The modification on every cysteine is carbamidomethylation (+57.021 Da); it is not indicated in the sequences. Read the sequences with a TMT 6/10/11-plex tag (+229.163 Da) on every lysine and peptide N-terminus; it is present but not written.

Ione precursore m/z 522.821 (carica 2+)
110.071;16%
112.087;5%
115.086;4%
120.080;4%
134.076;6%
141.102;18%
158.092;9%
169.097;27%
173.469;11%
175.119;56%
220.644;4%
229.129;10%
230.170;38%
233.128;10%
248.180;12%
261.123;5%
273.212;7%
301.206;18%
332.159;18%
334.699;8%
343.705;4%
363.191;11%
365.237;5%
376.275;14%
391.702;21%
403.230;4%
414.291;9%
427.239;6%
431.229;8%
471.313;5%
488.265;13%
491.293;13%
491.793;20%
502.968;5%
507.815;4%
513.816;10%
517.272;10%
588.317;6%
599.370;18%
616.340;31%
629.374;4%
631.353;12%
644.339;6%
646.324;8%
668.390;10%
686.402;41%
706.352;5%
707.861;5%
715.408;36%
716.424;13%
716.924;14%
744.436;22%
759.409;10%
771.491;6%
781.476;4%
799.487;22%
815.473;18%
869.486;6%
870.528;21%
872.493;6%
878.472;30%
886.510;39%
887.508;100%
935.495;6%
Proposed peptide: ALGQSLAR
Est. probability: 99%
Modified residues: only the fixed ones
Elemental formula: C42[13C]4H82N13[15N]O13
Intensity explained: 34%
Bond coverage: 7 of 7
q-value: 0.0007
Neutral mass: 1043.627 Da
Explained peaks: y1+ 175.119, y6+ 631.353, y7+ 744.436, b1+ 301.206, b2+ 414.291, b3+ 471.313, b4+ 599.370, b5+ 686.402, b6+ 799.487, b7+ 870.528, y1-NH3+ 158.092, y2-NH3+ 229.129, b5-H2O+ 668.390, b6-H2O+ 781.476, a1+ 273.212, a6+ 771.491, precursor-H2O++ 513.816, R-NH3 immonium 112.087, tag ion 230.170

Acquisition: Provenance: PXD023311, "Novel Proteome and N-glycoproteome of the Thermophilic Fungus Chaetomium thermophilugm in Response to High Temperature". The origin of the sample is Thermochaetoides thermophila. The sample: strain: CGMCC 3.17990; material: mycelium; medium: CCM medium; time: 3 days growth; temperature: 30, 50 and 55 °C mixed in one TMT set; fraction: 5. Digestion was done with trypsin. Acquisition details: instrument Q Exactive Plus, fragmentation HCD.